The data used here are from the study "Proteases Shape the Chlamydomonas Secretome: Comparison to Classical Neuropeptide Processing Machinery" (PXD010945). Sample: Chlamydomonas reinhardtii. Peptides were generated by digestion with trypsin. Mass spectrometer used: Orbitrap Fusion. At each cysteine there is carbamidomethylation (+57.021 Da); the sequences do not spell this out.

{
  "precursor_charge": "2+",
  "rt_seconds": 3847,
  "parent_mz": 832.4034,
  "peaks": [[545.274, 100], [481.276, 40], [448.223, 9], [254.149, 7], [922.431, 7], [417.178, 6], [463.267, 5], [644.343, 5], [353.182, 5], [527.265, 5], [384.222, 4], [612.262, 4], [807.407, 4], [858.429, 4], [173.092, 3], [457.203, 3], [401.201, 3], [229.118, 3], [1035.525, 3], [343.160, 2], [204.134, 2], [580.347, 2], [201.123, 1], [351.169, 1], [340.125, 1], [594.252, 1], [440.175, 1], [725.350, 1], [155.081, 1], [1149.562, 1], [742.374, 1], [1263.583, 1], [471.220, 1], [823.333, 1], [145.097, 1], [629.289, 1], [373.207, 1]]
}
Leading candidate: ATVENNLDYVPPM(+15.99)GK
Posterior probability: 99%
Mods: oxidation on M13
Calculated monoisotopic mass: 1662.7923 Da
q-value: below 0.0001
Protein match: Branched-chain-amino-acid aminotransferase (CHLRE_05g245900v5, A0A2K3DS60)
Taxon: Chlamydomonas reinhardtii
Neutral mass: 1662.792 Da
Order taken from the database: A1-T2, V3-E4, G14-K15
Peak labels:
145.097 → a2
155.081 → b2-18
173.092 → b2
201.123 → internal TV
204.134 → y2
229.118 → internal VE
254.149 → b3-18
343.160 → internal VEN
351.169 → y3
373.207 → a4
384.222 → y4-64
401.201 → b4
448.223 → y4
457.203 → internal VENN
471.220 → internal ENNL
481.276 → y5-64
545.274 → y5
580.347 → y6-64
612.262 → b6-17
629.289 → b6
644.343 → y6
725.350 → b7-17
742.374 → b7
807.407 → y7
858.429 → y8-64
922.431 → y8
1035.525 → y9
1149.562 → y10